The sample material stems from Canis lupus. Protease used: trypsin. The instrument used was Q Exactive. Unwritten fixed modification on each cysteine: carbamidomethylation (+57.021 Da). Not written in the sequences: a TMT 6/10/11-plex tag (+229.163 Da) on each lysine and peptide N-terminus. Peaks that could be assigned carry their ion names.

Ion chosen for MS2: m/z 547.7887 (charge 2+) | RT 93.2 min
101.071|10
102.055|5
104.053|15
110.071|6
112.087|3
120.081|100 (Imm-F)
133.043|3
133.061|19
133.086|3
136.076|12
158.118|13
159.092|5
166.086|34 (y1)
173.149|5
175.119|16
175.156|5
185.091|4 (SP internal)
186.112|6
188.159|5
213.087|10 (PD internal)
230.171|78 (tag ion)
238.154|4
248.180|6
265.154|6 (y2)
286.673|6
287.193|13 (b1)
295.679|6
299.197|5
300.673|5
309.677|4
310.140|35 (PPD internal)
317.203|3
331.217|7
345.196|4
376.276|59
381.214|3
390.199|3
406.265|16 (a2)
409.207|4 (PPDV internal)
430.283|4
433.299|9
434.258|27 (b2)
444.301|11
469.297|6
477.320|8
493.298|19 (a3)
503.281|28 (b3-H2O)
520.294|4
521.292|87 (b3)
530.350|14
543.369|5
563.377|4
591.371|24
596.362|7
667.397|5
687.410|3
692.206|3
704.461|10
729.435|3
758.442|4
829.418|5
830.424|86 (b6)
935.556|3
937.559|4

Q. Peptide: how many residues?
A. 8 residues in total.

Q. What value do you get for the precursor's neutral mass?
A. Applying (m/z − 1.00728) × 2 yields 1093.563 Da.

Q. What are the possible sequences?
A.
#1 GFSPPDVF - very likely

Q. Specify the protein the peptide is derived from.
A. Ig-like domain-containing protein (A0A8C0Q5S7), residues 333 to 340; number of other genes with the same peptide: 2.

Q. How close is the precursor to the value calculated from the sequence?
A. From the calculated m/z, 547.7896, an error of -1.7 ppm follows.